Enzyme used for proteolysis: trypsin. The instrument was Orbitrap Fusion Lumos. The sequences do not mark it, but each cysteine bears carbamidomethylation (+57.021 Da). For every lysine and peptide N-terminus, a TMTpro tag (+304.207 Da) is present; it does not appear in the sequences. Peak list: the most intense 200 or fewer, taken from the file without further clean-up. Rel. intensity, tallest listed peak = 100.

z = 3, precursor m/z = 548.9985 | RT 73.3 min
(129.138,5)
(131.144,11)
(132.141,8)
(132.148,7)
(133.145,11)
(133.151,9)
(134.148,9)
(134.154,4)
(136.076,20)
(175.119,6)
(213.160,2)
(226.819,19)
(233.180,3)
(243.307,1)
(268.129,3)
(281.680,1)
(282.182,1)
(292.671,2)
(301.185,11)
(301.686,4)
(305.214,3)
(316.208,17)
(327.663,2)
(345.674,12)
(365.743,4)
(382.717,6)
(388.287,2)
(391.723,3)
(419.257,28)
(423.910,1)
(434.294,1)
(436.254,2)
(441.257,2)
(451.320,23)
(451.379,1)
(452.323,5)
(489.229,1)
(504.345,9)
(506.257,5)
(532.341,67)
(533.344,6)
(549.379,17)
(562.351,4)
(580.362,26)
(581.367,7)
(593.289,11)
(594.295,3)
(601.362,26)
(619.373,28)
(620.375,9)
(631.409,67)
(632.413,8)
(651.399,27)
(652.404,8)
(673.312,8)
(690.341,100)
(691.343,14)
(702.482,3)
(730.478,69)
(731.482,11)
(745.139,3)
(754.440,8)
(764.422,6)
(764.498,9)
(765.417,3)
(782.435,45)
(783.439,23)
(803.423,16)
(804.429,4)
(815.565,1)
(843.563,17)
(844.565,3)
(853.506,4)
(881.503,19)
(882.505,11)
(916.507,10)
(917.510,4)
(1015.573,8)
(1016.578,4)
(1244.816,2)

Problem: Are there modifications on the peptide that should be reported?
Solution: No, none.

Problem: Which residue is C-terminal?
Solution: Lysine, written K.

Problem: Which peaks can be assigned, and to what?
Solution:
* 129.138 = tag reporter
* 131.144 = tag reporter
* 132.141 = tag reporter
* 132.148 = tag reporter
* 133.145 = tag reporter
* 133.151 = tag reporter
* 134.148 = tag reporter
* 134.154 = tag reporter
* 136.076 = immonium Y
* 213.160 = internal VL
* 281.680 = y2-H2O²⁺
* 305.214 = intact tag
* 419.257 = b1
* 434.294 = y1-NH3
* 451.320 = y1
* 452.323 = y1 M+1
* 504.345 = a2
* 532.341 = b2
* 533.344 = b2 M+1
* 562.351 = y2-H2O
* 580.362 = y2
* 581.367 = y2 M+1
* 601.362 = b3-H2O
* 619.373 = b3
* 620.375 = b3 M+1
* 651.399 = y3
* 652.404 = y3 M+1
* 754.440 = a4
* 764.422 = b4-H2O
* 782.435 = b4
* 783.439 = b4 M+1
* 853.506 = a5
* 881.503 = b5
* 882.505 = b5 M+1

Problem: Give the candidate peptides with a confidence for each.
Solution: NLSYVLAEK [high, 99%]

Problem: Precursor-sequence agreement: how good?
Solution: Computed m/z 548.9987, giving -0.4 ppm error.